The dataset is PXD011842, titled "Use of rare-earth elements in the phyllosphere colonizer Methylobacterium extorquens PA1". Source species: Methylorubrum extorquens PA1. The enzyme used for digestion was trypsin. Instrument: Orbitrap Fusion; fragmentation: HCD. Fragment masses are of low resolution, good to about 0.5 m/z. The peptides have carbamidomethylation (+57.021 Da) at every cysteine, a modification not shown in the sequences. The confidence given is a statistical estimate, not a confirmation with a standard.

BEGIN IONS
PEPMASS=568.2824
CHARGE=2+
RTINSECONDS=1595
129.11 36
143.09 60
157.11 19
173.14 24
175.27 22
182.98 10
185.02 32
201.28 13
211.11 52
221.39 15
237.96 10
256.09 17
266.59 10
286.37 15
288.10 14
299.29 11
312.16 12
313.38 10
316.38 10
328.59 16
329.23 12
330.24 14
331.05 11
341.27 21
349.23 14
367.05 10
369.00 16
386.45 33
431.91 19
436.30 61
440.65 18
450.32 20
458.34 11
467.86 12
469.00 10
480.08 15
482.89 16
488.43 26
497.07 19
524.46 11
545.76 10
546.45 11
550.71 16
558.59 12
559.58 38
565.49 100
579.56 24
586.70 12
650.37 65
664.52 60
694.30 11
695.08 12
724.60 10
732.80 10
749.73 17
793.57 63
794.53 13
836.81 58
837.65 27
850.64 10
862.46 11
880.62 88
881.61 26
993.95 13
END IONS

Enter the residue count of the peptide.
The peptide is 11 residues long.

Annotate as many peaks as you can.
175.27 = y1; 349.23 = y3; 436.30 = y4; 565.49 = y5; 664.52 = y6; 793.57 = y7; 880.62 = y8; 559.58 = p-H2O++; 794.53 = y7 M+1; 881.61 = y8 M+1

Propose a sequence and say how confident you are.
AALSEVESSSR
Confidence: very strong

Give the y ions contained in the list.
y1, y3, y4, y5, y6, y7 and y8.